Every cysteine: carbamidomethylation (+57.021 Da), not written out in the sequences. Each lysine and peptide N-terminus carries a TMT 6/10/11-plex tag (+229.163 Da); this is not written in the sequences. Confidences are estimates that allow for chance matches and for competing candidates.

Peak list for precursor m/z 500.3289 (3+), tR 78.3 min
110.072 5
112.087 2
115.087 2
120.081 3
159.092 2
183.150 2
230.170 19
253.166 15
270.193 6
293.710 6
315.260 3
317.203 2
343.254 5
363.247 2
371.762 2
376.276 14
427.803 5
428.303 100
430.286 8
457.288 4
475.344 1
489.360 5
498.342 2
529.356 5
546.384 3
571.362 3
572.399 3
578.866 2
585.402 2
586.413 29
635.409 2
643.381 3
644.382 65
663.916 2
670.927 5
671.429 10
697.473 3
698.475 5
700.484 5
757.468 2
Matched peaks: 112.09 -> imm. R-NH3, 230.17 -> intact tag, 270.19 -> internal LR, 293.71 -> y3++, 315.26 -> a1, 343.25 -> b1, 363.25 -> y4-NH3++, 371.76 -> y4++, 376.28 -> y1, 428.30 -> y5++, 430.29 -> b2, 457.29 -> b6++, 489.36 -> y2, 529.36 -> b3, 578.87 -> y8++, 586.41 -> y3, 644.38 -> b4, 757.47 -> b5
Match: LSVDLRPLK (very high, 99%)
Modifications: only the fixed ones | Formula: C63[13C]8H125N15[15N]2O17 | Calculated mass: 1497.9648 Da | Intensity explained: 77% | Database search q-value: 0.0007 | Protein: Myosin-binding protein C, slow-type (Mybpc1, A0A571BEN1) | Position in protein: 413-421 | Species: Mus musculus | Precursor neutral mass: 1497.965 Da | Stretches of unproven order: none

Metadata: This sample is of Mus musculus origin. FACS-sorted Lin- Sca1- Kit+ cells; RIPA lysis, methanol-chloroform precipitation, TCEP/iodoacetamide, trypsin; TMT 6-plex labelling, offline C18 reversed-phase fractionation into 10 pools; nanoLC C18, Q Exactive Plus, top-20 DDA HCD. The sample: material: bone marrow myeloid progenitor cells (Lineage- Sca1- Kit+); genotypes mixed: control (Elp3 floxed) and Elp3-deficient (Elp3 floxed vav-iCre), 3 each. Enzyme used for proteolysis: trypsin.